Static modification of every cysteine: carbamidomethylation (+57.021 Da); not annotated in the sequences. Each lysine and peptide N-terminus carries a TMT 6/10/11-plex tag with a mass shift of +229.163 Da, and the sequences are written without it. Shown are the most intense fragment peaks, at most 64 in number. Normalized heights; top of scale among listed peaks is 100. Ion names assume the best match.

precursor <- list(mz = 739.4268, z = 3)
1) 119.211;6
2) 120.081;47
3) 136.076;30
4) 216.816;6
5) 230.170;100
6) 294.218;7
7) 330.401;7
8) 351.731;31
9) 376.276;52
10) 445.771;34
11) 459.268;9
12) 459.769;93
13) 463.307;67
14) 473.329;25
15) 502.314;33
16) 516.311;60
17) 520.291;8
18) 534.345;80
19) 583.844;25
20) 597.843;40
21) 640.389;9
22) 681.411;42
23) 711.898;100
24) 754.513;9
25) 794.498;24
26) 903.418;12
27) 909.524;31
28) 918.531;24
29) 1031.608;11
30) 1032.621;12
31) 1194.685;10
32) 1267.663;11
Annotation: 376.276 -> y1 | 463.307 -> y2 | 534.345 -> y3 | 681.411 -> y4 | 794.498 -> y5 | 909.524 -> y6 | 294.218 -> b1(2+) | 351.731 -> b2(2+) | 918.531 -> b4 | 459.769 -> b4(2+) | 1031.608 -> b5 | 516.311 -> b5(2+) | 1194.685 -> b6 | 597.843 -> b6(2+) | 711.898 -> b8(2+) | 120.081 -> imm. F | 136.076 -> imm. Y | 230.170 -> intact tag
ID: KDSELYLDLFASK (confidence 0.99)
Mods: only the fixed ones; Elemental formula: C94[13C]12H169N18[15N]3O29; Theoretical neutral mass: 2215.2709 Da; Mass error: -5.5 ppm; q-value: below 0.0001; Protein match: KH domain-containing, RNA-binding, signal transduction-associated protein 1 (khdrbs1a, Q6NW56); Position in protein: 53-65; Order taken from the database: S3-E4

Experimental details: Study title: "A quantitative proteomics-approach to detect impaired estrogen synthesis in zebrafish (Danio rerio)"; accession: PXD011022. Sample species: Danio rerio. Tissue homogenized in urea/thiourea/CHAPS/TEAB; TCEP reduction, iodoacetamide alkylation, overnight trypsin digestion; TMT-6plex labelling and pooling; nanoLC gradient 5–95% acetonitrile, data-dependent acquisition on Q Exactive. Sample details: material: testis; time: 21 days exposure. The proteins were cleaved with trypsin. Instrument: Q Exactive.